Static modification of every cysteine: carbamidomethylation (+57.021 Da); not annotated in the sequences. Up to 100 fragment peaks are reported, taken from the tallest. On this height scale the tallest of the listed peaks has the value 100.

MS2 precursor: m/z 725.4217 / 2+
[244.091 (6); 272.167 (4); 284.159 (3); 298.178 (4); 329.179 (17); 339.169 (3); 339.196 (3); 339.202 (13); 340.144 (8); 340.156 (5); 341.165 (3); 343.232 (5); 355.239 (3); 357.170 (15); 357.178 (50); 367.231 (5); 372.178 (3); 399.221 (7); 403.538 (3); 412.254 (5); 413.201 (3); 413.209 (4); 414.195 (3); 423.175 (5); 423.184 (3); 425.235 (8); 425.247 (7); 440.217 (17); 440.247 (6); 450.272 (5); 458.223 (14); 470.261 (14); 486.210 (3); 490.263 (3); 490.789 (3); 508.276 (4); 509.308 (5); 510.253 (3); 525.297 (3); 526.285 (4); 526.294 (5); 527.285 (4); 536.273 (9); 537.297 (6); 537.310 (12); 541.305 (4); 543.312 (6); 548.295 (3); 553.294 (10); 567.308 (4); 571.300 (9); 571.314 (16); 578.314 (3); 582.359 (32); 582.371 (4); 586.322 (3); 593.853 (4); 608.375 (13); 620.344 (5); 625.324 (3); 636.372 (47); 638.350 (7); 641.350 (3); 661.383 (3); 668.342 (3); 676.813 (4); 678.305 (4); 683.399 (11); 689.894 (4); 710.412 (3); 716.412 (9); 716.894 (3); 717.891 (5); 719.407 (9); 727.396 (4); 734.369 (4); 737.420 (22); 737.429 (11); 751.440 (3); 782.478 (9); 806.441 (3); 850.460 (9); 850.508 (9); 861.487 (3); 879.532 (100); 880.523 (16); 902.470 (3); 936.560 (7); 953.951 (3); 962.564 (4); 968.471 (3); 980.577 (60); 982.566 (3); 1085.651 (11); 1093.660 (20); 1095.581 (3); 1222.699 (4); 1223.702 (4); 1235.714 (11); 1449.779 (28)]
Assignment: INELTPVTPAAVPK [99%]
Molecular formula: C66H112N16O20; Theoretical neutral mass: 1448.8239 Da; Error: +3.4 ppm; Share of listed intensity explained: 48%; Bond coverage: 8 of 13; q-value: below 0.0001; Neutral mass: 1448.829 Da; Order taken from the database: I1-N2, P9-A11, V12-K14
Assigned peaks: 343.232 y3, 582.359 y6, 683.399 y7, 782.478 y8, 879.532 y9, 980.577 y10, 490.789 y10++, 1093.660 y11, 1222.699 y12, 357.178 b3, 470.261 b4, 571.314 b5, 962.564 y10-H2O, 339.169 b3-H2O, 340.156 b3-NH3, 553.294 b5-H2O, 850.460 b8-H2O, 329.179 a3, 543.312 a5, 716.412 parent-H2O++, 716.894 parent-NH3++, 244.091 internal-NE, 298.178 internal-TPV, 339.202 internal-PAAV, 399.221 internal-TPVT, 458.223 internal-NELT, 1223.702 y12 isotope

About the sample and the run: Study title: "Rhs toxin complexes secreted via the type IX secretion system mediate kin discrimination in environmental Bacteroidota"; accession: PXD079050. Derived from Chryseobacterium nematophagum. Experimental condition: material: culture supernatant (secreted proteins); time: overnight culture; extract: TCA precipitation. Digestion: trypsin. The mass spectrometer used for acquisition was timsTOF HT.